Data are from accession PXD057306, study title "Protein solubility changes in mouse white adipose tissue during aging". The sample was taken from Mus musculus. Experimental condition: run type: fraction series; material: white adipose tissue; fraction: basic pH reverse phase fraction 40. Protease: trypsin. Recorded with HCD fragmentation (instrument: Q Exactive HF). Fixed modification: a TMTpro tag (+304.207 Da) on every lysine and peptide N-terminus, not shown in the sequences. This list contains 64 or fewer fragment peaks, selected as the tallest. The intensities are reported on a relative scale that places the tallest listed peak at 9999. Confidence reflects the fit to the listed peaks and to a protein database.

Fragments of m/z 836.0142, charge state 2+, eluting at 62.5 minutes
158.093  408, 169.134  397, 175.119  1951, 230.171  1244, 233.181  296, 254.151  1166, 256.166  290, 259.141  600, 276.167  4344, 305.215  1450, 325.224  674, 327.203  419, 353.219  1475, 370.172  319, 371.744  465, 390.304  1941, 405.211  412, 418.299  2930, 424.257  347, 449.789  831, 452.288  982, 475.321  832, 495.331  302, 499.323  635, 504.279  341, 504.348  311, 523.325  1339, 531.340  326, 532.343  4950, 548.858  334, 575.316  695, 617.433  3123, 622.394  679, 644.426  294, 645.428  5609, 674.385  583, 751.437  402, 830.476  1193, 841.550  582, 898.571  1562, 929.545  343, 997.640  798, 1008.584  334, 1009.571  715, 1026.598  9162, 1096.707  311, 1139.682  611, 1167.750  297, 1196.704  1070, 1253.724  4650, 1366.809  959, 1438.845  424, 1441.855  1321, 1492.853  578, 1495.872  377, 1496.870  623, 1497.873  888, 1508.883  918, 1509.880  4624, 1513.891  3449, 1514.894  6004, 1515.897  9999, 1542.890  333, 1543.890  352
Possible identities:
1. LGGIPVGVVAVETR (prob. 99%)
PTMs: only the fixed ones
Backbone bonds with an ion: 13 of 13
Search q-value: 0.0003
Protein: Acetyl-CoA carboxylase 1 (Acaca, Q5SWU9)
Species: Mus musculus
Matched peaks:
158.093  408 "y1-17", 169.134  397 "?", 175.119  1951 "y1", 230.171  1244 "?", 233.181  296 "?", 254.151  1166 "internal-PVG", 256.166  290 "internal-VGV", 259.141  600 "y2-17", 276.167  4344 "y2", 305.215  1450 "cleaved tag", 325.224  674 "?", 327.203  419 "internal-GVVA", 353.219  1475 "internal-PVGV", 370.172  319 "?", 371.744  465 "?", 390.304  1941 "a1", 405.211  412 "y3", 418.299  2930 "b1", 424.257  347 "?", 449.789  831 "?", 452.288  982 "internal-PVGVV", 475.321  832 "b2", 495.331  302 "?", 499.323  635 "?", 504.279  341 "y4", 504.348  311 "a3", 523.325  1339 "internal-PVGVVA", 531.340  326 "?", 532.343  4950 "b3", 548.858  334 "?", 575.316  695 "y5", 617.433  3123 "a4", 622.394  679 "?", 644.426  294 "?", 645.428  5609 "b4", 674.385  583 "y6", 751.437  402 "?", 830.476  1193 "y8", 841.550  582 "b6", 898.571  1562 "b7", 929.545  343 "y9", 997.640  798 "b8", 1008.584  334 "y10-18", 1009.571  715 "y10-17", 1026.598  9162 "y10", 1096.707  311 "b9", 1139.682  611 "y11", 1167.750  297 "b10", 1196.704  1070 "y12", 1253.724  4650 "y13", 1366.809  959 "?", 1438.845  424 "?", 1441.855  1321 "?", 1492.853  578 "?", 1495.872  377 "?", 1496.870  623 "?", 1497.873  888 "?", 1508.883  918 "?", 1509.880  4624 "?", 1513.891  3449 "?", 1514.894  6004 "?", 1515.897  9999 "?", 1542.890  333 "?", 1543.890  352 "?"